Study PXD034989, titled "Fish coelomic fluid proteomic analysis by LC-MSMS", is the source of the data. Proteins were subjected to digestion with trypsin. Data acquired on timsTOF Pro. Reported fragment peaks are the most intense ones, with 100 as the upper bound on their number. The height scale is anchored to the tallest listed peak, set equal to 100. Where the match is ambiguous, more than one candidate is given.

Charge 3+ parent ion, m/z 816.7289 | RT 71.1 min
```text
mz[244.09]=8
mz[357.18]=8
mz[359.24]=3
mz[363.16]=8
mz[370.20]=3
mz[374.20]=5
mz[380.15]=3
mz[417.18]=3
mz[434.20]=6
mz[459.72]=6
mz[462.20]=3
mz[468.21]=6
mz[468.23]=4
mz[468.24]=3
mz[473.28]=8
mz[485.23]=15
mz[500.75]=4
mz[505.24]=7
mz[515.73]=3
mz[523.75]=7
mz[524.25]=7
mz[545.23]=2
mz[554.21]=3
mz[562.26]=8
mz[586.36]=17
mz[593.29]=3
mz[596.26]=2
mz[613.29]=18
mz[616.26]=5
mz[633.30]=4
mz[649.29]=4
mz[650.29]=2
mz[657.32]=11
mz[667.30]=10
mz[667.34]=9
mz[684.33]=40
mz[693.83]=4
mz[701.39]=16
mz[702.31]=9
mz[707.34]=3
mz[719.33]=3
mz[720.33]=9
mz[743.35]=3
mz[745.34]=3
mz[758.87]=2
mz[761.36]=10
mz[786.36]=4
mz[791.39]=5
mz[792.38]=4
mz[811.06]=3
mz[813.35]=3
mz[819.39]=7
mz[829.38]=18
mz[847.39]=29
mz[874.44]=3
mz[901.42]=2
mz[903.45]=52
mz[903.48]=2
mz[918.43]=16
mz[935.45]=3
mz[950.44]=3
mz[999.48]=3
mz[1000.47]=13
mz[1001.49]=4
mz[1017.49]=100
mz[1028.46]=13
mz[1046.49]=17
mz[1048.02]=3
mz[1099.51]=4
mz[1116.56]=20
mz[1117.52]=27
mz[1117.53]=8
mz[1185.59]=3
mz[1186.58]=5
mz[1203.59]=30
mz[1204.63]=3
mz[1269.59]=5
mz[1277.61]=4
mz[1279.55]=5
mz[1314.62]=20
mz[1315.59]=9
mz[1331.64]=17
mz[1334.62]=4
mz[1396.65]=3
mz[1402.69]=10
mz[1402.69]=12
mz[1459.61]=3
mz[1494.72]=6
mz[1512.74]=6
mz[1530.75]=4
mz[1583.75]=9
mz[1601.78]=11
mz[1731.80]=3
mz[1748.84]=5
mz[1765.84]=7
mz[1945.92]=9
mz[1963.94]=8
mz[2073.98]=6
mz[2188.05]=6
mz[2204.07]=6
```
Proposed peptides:
1) DQLQQAYAQAQSVNSDDLNALR (0.99)
PTMs: none; Elemental formula: C101H162N32O39; Bond coverage: 17 of 21; Observed mass: 2447.165 Da
Ions assigned: y3 at 359.24; y4 at 473.28; y5 at 586.36; y6 at 701.39; y8 at 903.45; y9 at 1017.49; y10 at 1116.56; y11 at 1203.59; y12 at 1331.64; y13 at 1402.69; y14 at 1530.75; y15 at 1601.78; y18 at 1963.94; b2 at 244.09; b3 at 357.18; b4 at 485.23; b5 at 613.29; b6 at 684.33; b7 at 847.39; b8 at 918.43; b9 at 1046.49; b10 at 1117.52; y9-H2O at 999.48; y9-NH3 at 1000.47; y11-H2O at 1185.59; y11-NH3 at 1186.58; y11-H2O++ at 593.29; y12-H2O++ at 657.32; y14-H2O at 1512.74; y15-H2O at 1583.75; y15-H2O++ at 792.38; y18-H2O at 1945.92; y19-H2O at 2073.98; y20-NH3 at 2188.05; b4-NH3 at 468.21; b5-NH3 at 596.26; b6-NH3 at 667.30; b7-H2O at 829.38; b10-H2O at 1099.51; b12-NH3 at 1315.59; a7 at 819.39; precursor-NH3+++ at 811.06; int QAY at 363.16